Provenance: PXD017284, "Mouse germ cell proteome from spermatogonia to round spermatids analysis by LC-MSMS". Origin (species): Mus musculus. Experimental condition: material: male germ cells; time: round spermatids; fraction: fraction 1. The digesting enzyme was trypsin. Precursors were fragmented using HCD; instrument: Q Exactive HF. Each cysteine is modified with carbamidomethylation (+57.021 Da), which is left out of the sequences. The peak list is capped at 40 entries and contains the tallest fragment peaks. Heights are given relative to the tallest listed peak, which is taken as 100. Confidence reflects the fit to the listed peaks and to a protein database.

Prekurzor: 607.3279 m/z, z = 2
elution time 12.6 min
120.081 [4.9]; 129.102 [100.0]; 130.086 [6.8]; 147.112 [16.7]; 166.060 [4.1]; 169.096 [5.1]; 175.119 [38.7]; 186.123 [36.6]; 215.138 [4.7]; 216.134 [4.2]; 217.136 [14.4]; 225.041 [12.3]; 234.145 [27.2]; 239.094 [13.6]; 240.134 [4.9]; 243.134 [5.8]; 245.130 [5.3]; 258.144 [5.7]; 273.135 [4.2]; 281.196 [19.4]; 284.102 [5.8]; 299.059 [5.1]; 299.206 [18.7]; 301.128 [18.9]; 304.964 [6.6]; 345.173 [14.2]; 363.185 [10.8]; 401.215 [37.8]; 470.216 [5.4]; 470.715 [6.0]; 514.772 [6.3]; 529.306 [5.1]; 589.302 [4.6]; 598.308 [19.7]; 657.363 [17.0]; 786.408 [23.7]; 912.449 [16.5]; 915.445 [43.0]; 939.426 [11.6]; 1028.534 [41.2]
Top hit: GKLEEQKPER [99%]
Modifications: none
Formula: C51H88N16O18
Calculated monoisotopic mass: 1212.6463 Da
Error: -4.1 ppm
Intensity explained: 46%
Cleavages seen: 7 of 9
Protein: Translationally-controlled tumor protein (Tpt1, P63028)
Position in protein: 101-110
Protein's organism: Mus musculus
Measured neutral mass: 1212.641 Da
Residues whose order the peaks leave open: G1-K2, P8-E9
Peak labels: b2-NH3 = 169.096, y1 = 175.119, b2 = 186.123, internal LE-CO = 215.138, internal LE = 243.134, b3-H2O = 281.196, b3 = 299.206, y3 = 401.215, y8++ = 514.772, y4 = 529.306, y5 = 657.363, y6 = 786.408, y7 = 915.445, y8 = 1028.534